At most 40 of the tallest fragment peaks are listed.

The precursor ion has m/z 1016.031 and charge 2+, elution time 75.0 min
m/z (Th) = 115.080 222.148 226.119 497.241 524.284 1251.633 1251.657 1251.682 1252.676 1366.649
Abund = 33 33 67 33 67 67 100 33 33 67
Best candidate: LAVGPQVDPESVSLDYSVR
Estimated probability: 0.60
Also possible: something else [0.40]
Observed mass: 2030.047 Da
Fragment annotation: 524.284 [y4]; 1251.633 [y11]; 1366.649 [y12]

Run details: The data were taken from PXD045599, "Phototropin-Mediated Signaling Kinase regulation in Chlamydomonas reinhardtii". Origin (species): Chlamydomonas reinhardtii. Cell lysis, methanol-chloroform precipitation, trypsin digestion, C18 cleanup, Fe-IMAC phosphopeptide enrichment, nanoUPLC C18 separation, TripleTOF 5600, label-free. Proteins were cut into peptides with trypsin. Data were collected on TripleTOF 5600.